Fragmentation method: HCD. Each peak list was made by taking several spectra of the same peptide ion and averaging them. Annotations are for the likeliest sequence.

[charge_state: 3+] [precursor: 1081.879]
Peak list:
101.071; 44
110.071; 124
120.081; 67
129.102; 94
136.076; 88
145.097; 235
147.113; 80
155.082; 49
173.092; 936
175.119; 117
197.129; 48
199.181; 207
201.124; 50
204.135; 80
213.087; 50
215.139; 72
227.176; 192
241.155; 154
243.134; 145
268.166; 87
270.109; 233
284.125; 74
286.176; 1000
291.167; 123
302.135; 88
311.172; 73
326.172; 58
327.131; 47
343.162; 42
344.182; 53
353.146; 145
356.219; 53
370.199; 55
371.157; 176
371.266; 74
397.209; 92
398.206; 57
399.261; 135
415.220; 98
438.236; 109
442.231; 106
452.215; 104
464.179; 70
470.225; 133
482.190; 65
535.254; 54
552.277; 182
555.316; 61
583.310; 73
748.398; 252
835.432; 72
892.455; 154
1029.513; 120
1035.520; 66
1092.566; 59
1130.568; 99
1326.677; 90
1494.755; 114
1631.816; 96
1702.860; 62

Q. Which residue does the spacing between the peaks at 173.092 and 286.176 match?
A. The separation is 113.084, consistent with leucine or isoleucine (L/I) at residue mass 113.084.

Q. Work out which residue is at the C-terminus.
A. Lysine (K)

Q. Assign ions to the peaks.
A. y_1 +K 147.113, y_2 +G 204.135, y_3 +S 291.167, y_4 +F 438.236, y_5 +N 552.277, y_7 +PV 748.398, y_8 +S 835.432, y_9 +G 892.455, y_10 +H 1029.513, y_11 +T 1130.568, y_15 1494.755, y_16 +H 1631.816, b_2 +TA 173.092, b_3 +L 286.176, b_4 +L 399.261, y_1-H2O 129.102, y_5-NH3 535.254, b_2-H2O 155.082, b_3-H2O 268.166, a_2 145.097, a_4 371.266, internal PV 197.129, internal LL-CO 199.181, internal TV 201.124, internal LT 215.139, internal LL 227.176, internal LE 243.134, internal PGD 270.109, internal EPG 284.125, internal PVN 311.172, internal LLE 356.219, internal PGDT 371.157, internal LEPG 397.209, internal SPVN 398.206, internal PGDTV 470.225, internal PGDTVL 583.310, immonium H 110.071, immonium F 120.081

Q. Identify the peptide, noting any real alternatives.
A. TALLEPGDTVLGM[Oxidation]NLAHGGHLTHGSPVNFSGK
Assignment confidence: 99%